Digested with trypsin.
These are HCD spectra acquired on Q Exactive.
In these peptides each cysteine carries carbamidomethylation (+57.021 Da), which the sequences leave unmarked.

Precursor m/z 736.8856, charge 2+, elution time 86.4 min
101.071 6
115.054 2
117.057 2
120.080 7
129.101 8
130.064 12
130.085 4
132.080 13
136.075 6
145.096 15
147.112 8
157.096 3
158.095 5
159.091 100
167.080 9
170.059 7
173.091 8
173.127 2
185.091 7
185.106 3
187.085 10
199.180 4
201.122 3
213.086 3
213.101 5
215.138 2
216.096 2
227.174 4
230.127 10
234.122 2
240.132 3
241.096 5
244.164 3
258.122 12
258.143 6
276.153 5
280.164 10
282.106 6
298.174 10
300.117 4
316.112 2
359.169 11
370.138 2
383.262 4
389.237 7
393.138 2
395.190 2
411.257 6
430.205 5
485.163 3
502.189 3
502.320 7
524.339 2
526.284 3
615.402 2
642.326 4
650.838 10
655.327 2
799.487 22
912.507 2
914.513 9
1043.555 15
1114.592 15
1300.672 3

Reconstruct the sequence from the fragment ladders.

Converting the precursor at m/z 736.8856 (2+) to neutral mass gives 1471.757 Da.

y-ion series, C-terminus onward, starting at 19.018 (water plus a proton):
y1 147.112: +128.094 = K
y2 276.153: +129.041 = E
y3 389.237: +113.084 = L/I
y4 502.320: +113.083 = L/I
y5 615.402: +113.082 = L/I
y7 799.487: +184.085 = a gap consistent with P + S
y8 914.513: +115.026 = D
y9 1043.555: +129.042 = E
y10 1114.592: +71.037 = A
y11 1300.672: +186.080 = W
End of the y ladder to MH+: 172.09 = a gap consistent with A + T

The b-ion series, read from the N-terminus, with a start of 1.007 (one proton):
b2 173.091: +172.084 = a gap consistent with A + T
b3 359.169: +186.078 = W
b4 430.205: +71.036 = A

Sequence with mass gaps: (172.084 Da)WAED(184.085 Da)LLLEK. Each L may be isoleucine.

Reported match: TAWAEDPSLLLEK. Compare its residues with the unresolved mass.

172.084: TA, 172.085 by calculation
184.085: PS, 184.085 by calculation
Its calculated mass is 1471.756 Da, and the precursor gives 1471.757.

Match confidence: 0.99
Labelled peaks: 147.112: y(1) +K, 276.153: y(2) +E, 389.237: y(3) +L, 502.320: y(4) +L, 615.402: y(5) +L, 799.487: y(7) +PS, 914.513: y(8) +D, 1043.555: y(9) +E, 1114.592: y(10) +A, 1300.672: y(11) +W, 650.838: y(11) 2+, 173.091: b(2) +TA, 359.169: b(3) +W, 430.205: b(4) +A, 129.101: y(1)-H2O, 130.085: y(1)-NH3, 258.143: y(2)-H2O, 642.326: y(11)-NH3 2+, 145.096: a(2), 157.096: int. PS-CO, 167.080: int. PS-H2O, 173.127: int. SL-CO, 185.091: int. PS, 199.180: int. LL-CO, 201.122: int. SL, 213.086: int. DP, 227.174: int. LL, 230.127: int. AW-CO, 258.122: int. AW, 280.164: int. PSL-H2O, 282.106: int. DPS-H2O, 298.174: int. PSL, 300.117: int. DPS, 316.112: int. AED, 411.257: int. PSLL, 502.189: int. WAED, 524.339: int. PSLLL, 159.091: imm(W)